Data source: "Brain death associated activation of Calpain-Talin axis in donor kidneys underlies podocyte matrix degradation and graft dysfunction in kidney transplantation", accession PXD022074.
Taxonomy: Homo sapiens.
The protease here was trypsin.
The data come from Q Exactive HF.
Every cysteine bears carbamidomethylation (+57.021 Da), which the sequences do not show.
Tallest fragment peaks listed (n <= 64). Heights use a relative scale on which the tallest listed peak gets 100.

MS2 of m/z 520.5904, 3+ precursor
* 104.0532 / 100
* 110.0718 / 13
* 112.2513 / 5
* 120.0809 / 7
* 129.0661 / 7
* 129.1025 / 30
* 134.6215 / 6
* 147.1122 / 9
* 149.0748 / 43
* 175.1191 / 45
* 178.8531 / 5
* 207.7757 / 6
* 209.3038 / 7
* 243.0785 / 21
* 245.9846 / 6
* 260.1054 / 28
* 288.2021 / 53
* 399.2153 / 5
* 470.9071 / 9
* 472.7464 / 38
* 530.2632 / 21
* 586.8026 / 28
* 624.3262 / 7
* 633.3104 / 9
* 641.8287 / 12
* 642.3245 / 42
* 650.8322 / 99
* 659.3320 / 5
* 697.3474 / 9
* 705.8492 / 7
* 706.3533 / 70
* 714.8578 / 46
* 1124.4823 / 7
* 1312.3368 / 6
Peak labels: y1 at 175.1191 | y2 at 288.2021 | y7(2+) at 472.7464 | y8(2+) at 530.2632 | y9(2+) at 586.8026 | y10(2+) at 650.8322 | y11(2+) at 714.8578 | b2 at 260.1054 | y5-17 at 642.3245 | y10-18(2+) at 641.8287 | y11-18(2+) at 705.8492 | y11-17(2+) at 706.3533 | b2-17 at 243.0785 | imm M at 104.0532
ID: MQQLDRENQELR
Reliability: 99%
Modifications: none | Molecular formula: C62H106N22O23S | Mass error: -1.8 ppm | Intensity explained: 75% | Bond coverage: 7 of 11 | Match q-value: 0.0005 | Organism: Homo sapiens | Neutral mass: 1558.749 Da